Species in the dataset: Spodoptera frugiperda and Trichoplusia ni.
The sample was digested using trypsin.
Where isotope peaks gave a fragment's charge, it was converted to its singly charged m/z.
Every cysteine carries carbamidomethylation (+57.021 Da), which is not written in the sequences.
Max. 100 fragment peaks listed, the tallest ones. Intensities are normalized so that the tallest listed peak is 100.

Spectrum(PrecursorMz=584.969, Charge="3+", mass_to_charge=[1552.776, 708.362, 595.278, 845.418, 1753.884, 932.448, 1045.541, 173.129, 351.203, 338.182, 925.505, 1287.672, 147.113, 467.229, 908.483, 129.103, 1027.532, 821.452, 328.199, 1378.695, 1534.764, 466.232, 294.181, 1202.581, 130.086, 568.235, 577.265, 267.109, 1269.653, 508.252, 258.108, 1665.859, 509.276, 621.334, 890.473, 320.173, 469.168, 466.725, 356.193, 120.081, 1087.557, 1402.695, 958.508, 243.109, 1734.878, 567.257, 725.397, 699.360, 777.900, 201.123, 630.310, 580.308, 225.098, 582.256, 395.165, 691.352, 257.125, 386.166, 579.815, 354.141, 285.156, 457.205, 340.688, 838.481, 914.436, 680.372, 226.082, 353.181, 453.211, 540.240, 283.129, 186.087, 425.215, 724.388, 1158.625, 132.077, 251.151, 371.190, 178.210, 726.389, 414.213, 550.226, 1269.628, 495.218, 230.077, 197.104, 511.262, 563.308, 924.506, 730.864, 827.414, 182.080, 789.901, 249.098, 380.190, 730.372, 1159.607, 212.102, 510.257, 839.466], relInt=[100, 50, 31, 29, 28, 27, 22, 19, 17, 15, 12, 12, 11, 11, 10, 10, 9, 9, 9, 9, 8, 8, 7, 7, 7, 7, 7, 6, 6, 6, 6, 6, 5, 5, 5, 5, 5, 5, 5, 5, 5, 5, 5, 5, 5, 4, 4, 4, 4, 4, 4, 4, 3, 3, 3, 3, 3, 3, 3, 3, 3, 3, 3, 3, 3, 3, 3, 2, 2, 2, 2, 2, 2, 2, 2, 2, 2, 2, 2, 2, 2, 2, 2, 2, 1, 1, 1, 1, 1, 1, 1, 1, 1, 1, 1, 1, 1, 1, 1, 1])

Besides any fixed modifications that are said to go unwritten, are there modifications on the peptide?
Yes, as follows: deamidation on N12.

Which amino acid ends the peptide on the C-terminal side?
It is lysine (K).

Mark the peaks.
* 147.113 = y1+
* 294.181 = y2+
* 351.203 = y3+
* 466.232 = y4+
* 845.418 = y7+
* 932.448 = y8+
* 466.725 = y8++
* 1552.776 = y13+
* 1665.859 = y14+
* 201.123 = b2+
* 338.182 = b3+
* 467.229 = b4+
* 595.278 = b5+
* 708.362 = b6+
* 821.452 = b7+
* 908.483 = b8+
* 1045.541 = b9+
* 1158.625 = b10+
* 579.815 = b10++
* 1287.672 = b11+
* 1402.695 = b12+
* 129.103 = y1-H2O+
* 130.086 = y1-NH3+
* 914.436 = y8-H2O+
* 699.360 = y12-H2O++
* 1534.764 = y13-H2O+
* 320.173 = b3-H2O+
* 890.473 = b8-H2O+
* 1027.532 = b9-H2O+
* 1269.653 = b11-H2O+
* 173.129 = a2+
* 680.372 = a6+
* 197.104 = SH-CO internal
* 225.098 = SH internal
* 249.098 = HE-H2O internal
* 251.151 = LH internal
* 258.108 = EQ internal
* 267.109 = HE internal
* 353.181 = EQI-H2O internal
* 371.190 = EQI internal
* 380.190 = LHE internal
* 395.165 = HEQ internal
* 495.218 = HIEN(+0.98) internal
* 508.252 = LHEQ internal
* 120.081 = Imm-F

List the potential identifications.
1. SLHEQIISHIEN(+0.98)GFK: very high, 99%

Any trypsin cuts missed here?
Zero missed sites.

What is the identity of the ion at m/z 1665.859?
The peak at m/z 1665.859 belongs to y14+, i.e. the last 14 residues (LHEQIISHIENGFK), charge 1+.

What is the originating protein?
Kinetochore protein SPC25 (LOC113491983, A0A7E5V9R8, Trichoplusia ni), residues 31 to 45.

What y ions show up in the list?
y1, y2, y3, y4, y7, y8, y13 and y14.